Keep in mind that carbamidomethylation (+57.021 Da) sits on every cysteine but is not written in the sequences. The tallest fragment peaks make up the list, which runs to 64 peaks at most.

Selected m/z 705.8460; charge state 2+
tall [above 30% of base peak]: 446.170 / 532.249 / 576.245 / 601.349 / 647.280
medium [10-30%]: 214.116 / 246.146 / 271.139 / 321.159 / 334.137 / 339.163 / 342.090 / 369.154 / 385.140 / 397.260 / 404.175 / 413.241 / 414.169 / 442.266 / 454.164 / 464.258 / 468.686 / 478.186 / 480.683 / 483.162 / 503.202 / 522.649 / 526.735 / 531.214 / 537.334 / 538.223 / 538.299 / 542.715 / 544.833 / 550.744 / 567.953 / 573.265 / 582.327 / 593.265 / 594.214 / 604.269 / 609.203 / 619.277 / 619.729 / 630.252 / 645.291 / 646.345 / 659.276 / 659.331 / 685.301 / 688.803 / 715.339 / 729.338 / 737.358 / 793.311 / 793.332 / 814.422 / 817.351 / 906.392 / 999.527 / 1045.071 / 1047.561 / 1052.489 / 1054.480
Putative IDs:
1) DAFQNAYLELGGL (99%)
Mods: none
Formula: C64H95N15O21
Theoretical neutral mass: 1409.6827 Da
Precursor error: -3.7 ppm
Explained intensity: 25%
Backbone bonds with an ion: 6 of 12
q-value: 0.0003
Species: Homo sapiens
Order not shown by the fragments: D1-F3, Q4-N5, L8-E9, G11-L13
Assigned peaks: b6 at 647.28, y6 at 601.35, b5 at 576.25, b8-NH3 at 906.39, b7-NH3 at 793.31, y3 at 246.15, b6-NH3 at 630.25, b9 at 1052.49, internal LELG at 413.24, b3 at 334.14

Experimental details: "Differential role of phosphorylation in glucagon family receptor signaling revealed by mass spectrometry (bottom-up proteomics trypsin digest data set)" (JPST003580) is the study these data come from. Derived from Homo sapiens. Sample details: strain: FreeStyle 293-F; material: cells; treatment: vehicle (DMSO); time: 10 min. Proteolysis was carried out with trypsin.